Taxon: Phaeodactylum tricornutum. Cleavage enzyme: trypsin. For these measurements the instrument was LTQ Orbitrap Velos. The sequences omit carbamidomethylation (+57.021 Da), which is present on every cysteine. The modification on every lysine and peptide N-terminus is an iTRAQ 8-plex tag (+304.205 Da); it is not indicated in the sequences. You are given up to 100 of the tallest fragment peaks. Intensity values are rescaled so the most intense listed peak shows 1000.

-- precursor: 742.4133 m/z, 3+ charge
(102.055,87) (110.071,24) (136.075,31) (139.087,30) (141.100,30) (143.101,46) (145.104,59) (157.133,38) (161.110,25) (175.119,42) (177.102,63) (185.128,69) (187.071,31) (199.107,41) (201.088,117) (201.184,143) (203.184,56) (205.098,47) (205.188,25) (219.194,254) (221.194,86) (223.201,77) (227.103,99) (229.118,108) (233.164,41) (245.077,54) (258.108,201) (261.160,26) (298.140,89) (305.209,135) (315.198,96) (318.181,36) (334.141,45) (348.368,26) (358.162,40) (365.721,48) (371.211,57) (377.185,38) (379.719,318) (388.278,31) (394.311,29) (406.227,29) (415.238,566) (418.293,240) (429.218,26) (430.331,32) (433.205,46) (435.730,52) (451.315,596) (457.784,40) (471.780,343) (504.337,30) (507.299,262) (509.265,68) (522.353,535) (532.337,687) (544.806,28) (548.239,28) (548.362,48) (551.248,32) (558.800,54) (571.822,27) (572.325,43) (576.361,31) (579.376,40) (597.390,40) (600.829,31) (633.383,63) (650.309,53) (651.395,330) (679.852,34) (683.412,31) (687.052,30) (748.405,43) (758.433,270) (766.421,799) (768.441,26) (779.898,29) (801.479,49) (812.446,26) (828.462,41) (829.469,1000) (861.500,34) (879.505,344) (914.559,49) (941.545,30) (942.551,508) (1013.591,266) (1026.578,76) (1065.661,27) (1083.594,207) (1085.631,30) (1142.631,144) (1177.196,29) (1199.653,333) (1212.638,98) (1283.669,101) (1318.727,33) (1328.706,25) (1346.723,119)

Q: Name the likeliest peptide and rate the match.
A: LNPEAIAEGFLDEAK (confident, 99%)

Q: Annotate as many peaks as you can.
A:
m/z 829.469: b5
m/z 766.421: y4
m/z 532.337: b2
m/z 451.315: y1
m/z 522.353: y2
m/z 942.551: b6
m/z 879.505: y5
m/z 1199.653: b9
m/z 651.395: y3
m/z 758.433: b4
m/z 1013.591: b7
m/z 418.293: b1
m/z 1083.594: y7
m/z 258.108: int(AEG)
m/z 1142.631: b8
m/z 305.209: intact tag
m/z 1346.723: b10
m/z 201.088: int(EA)
m/z 229.118: int(LD)
m/z 1283.669: y9
m/z 227.103: int(PE)
m/z 1212.638: y8
m/z 298.140: int(PEA)
m/z 102.055: immonium E
m/z 1026.578: y6
m/z 185.128: int(AI)
m/z 177.102: int(GF-CO)
m/z 633.383: y3-H2O
m/z 245.077: int(DE)
m/z 914.559: a6
m/z 801.479: a5
m/z 205.098: int(GF)
m/z 433.205: int(GFLD)
m/z 334.141: int(EGF)
m/z 748.405: y4-H2O
m/z 199.107: int(PE-CO)
m/z 233.164: int(FL-CO)
m/z 358.162: int(LDE)
m/z 157.133: int(AI-CO)
m/z 318.181: int(GFL)
m/z 861.500: y5-H2O
m/z 1318.727: a10
m/z 187.071: int(EG)
m/z 504.337: a2
m/z 812.446: b5-NH3
m/z 261.160: int(FL)
m/z 1328.706: b10-H2O